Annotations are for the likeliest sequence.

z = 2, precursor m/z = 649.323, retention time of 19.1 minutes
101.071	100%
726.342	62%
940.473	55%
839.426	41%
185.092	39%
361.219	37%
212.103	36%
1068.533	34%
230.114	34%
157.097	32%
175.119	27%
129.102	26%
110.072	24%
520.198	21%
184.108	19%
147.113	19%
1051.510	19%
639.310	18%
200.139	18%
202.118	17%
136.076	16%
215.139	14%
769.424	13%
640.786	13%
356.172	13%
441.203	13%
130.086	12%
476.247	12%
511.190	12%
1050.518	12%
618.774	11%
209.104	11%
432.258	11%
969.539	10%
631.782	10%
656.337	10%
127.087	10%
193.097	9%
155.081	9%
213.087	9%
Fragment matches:
101.071	a1
136.076	imm. Y
175.119	y1
202.118	a2
212.103	b2-18
215.139	internal TL
230.114	b2
361.219	y3
476.247	y4
639.310	y5
726.342	y6
839.426	y7
940.473	y8
1050.518	y9-18
1051.510	y9-17
1068.533	y9
Match: (cam)-ATQTLSYDVSR
Reliability: fair, 70%
Alternatives: nothing close

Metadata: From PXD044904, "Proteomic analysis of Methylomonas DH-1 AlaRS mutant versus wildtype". Sample origin: Methylomonas sp. Conditions of this sample: strain: DH-1; material: cells; medium: nitrate mineral salts medium with 20% methane. Cleaved with trypsin. Instrument: Q Exactive Plus, HCD.